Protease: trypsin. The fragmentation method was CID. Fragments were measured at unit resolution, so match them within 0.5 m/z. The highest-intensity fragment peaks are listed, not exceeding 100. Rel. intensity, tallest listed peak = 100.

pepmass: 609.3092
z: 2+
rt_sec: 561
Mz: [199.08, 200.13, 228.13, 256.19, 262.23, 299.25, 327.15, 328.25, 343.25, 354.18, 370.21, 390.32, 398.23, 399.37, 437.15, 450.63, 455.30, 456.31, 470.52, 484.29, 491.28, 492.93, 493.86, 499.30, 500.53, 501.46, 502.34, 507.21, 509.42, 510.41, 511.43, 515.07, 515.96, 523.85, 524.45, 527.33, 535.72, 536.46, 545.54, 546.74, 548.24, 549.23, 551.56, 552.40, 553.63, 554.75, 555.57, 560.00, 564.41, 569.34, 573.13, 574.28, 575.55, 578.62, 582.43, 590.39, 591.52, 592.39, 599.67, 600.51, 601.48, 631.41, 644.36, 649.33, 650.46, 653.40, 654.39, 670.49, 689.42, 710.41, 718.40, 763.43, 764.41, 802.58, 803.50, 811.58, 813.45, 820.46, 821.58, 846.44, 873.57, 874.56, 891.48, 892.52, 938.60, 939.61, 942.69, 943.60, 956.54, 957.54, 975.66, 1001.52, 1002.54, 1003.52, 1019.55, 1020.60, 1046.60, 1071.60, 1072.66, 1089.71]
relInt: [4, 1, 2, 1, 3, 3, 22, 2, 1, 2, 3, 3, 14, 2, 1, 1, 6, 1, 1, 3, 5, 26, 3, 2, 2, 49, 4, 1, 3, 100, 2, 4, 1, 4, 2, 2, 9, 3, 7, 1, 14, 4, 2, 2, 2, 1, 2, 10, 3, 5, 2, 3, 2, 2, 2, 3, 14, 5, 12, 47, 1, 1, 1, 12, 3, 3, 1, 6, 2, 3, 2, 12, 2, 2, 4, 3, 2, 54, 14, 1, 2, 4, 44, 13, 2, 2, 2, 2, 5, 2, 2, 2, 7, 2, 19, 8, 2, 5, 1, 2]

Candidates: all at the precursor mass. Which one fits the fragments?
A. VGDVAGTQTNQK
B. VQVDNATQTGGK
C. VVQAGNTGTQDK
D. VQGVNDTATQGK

Answer: C
The b and y ions that match come to 5 for A, 7 for B, 19 for C and 3 for D.

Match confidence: 99%
Peaks accounted for:
ion	m/z
y2	262.23
y3	390.32
y4	491.28
y5	548.24
y6	649.33
y7	763.43
y8	820.46
y9	891.48
y10	1019.55
y10^2+	510.41
y11^2+	560.00
b3	327.15
b4	398.23
b5	455.30
b6	569.34
b7	670.49
b10	956.54
b11	1071.60
y8-17	803.50
y10-17	1002.54
y10-18^2+	501.46
b7-17	653.40
b8-17	710.41
a3	299.25
a4	370.21
parent-18^2+	600.51
b4 13C	399.37
b5 13C	456.31
y5 13C	549.23
y6 13C	650.46
b7-17 13C	654.39
y7 13C	764.41
y8 13C	821.58
y9 13C	892.52
b10 13C	957.54
y10-17 13C	1003.52
y10 13C	1020.60
b11 13C	1072.66